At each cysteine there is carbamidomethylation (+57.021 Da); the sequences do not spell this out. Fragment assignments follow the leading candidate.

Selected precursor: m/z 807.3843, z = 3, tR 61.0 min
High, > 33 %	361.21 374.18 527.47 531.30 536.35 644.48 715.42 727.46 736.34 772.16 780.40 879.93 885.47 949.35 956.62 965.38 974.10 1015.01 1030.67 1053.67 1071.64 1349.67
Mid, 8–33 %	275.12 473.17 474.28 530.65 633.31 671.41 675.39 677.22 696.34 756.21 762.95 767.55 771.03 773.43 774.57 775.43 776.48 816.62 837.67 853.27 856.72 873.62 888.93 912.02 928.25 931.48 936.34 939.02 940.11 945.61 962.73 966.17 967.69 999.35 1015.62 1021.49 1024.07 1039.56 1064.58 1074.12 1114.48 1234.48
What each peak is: y3 361.21; y4 474.28; y5 531.30; y6 644.48; y7 715.42; y8 816.62; y9 873.62; y11 1071.64; y11++ 536.35; y15++ 736.34; y17++ 837.67; b8 949.35; b11 1234.48; b12 1349.67; b12++ 675.39; b16++ 853.27; b17++ 888.93; b18++ 945.61; b19++ 974.10; b20++ 1030.67; y20-H2O++ 1015.62; b17-H2O++ 879.93; b20-H2O++ 1021.49; b22-H2O++ 1114.48; y21++ or b21++ 1074.12
Best hit: CLVVCDSN(deam)PTSDPTGTALGISVR [25%]
Observed mass: 2419.131 Da

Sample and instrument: Species in the dataset: Mus musculus and Rattus norvegicus. Recorded for this sample: material: brain membrane fraction; genotype: HA-CBLN1 knock-in; treatment: affinity purification with anti-HA-CBLN1; method: Orbitrap Elite, CID top10. The protease used was trypsin. Fragment m/z values are accurate only to about 0.5.